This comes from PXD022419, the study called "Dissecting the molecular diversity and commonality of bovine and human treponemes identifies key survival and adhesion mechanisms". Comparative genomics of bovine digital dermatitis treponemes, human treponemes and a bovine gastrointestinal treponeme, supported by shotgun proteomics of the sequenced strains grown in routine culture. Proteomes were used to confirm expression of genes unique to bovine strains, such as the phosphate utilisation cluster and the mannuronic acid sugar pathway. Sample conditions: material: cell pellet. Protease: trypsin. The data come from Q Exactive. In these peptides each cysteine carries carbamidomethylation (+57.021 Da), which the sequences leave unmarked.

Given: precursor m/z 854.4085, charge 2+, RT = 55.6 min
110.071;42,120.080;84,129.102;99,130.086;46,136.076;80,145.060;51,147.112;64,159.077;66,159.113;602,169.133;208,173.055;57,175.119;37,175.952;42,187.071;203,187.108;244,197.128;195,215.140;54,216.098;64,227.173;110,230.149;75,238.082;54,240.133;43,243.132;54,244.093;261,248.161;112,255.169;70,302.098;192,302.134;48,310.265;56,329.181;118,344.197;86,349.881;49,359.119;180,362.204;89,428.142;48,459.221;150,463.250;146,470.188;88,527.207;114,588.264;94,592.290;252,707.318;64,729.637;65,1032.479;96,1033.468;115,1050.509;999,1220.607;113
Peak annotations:
m/z 147.112: y(1) +K
m/z 248.161: y(2) +T
m/z 362.204: y(3) +N
m/z 463.250: y(4) +T
m/z 592.290: y(5) +E
m/z 707.318: y(6) +D
m/z 1050.509: y(9) +PVF
m/z 1220.607: y(11) +GL
m/z 187.108: b(2) +SV
m/z 302.134: b(3) +D
m/z 129.102: y(1)-18
m/z 130.086: y(1)-17
m/z 230.149: y(2)-18
m/z 344.197: y(3)-18
m/z 1033.468: y(9)-17
m/z 470.188: b(5)-18
m/z 527.207: b(6)-18
m/z 159.113: a(2)
m/z 145.060: internal DG-28
m/z 159.077: internal GE-28
m/z 169.133: internal PV-28
m/z 173.055: internal DG
m/z 187.071: internal GE
m/z 197.128: internal PV
m/z 216.098: internal TN
m/z 244.093: internal GEG
m/z 302.098: internal DGE
m/z 359.119: internal DGEG
m/z 459.221: internal PVFD
m/z 588.264: internal PVFDE
m/z 120.080: immonium F
Rank 1: SVDGEGLPVFDETNTK (prob. 99%)
Chemical formula: C73H114N18O29
Precursor mass error: +1.5 ppm
Cleavages seen: 10 of 15
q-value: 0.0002
Order not fixed by the main ion series: S1-V2, G4-E5, G6-L7, P8-F10